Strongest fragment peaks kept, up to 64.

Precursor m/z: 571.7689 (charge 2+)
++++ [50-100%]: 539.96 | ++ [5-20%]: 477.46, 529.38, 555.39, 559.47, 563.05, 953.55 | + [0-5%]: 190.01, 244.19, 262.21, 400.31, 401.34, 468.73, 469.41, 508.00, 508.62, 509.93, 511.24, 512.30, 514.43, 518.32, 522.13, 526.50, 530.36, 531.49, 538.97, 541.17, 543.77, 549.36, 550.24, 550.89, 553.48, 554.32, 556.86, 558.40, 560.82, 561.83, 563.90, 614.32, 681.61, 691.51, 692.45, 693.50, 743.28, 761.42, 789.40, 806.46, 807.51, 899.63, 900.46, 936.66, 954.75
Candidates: {"(ac)-M(ox)FNYERPK": "confident, 99%"}
Molecular formula: C51H75N13O15S
Mass error: +0.5 ppm
Share of listed intensity explained: 24%
Bond coverage: 5 of 7
Organism: Mus musculus
Measured neutral mass: 1141.523 Da
Assigned peaks: 190.01 (b1), 400.31 (y3), 401.34 (y3 iso1), 477.46 (y7^2), 529.38 (y4), 530.36 (y4 iso1), 563.05 (prec-H2O^2), 614.32 (b4), 692.45 (y5), 693.50 (y5 iso1), 806.46 (y6), 807.51 (y6 iso1), 953.55 (y7)

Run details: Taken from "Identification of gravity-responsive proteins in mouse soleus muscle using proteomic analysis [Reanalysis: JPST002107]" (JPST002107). Organism(s): Mus musculus. Proteolysis: trypsin. The fragmentation method was CID, and the measurements were made on LTQ Orbitrap Elite. Fragment tolerance: 0.5 m/z.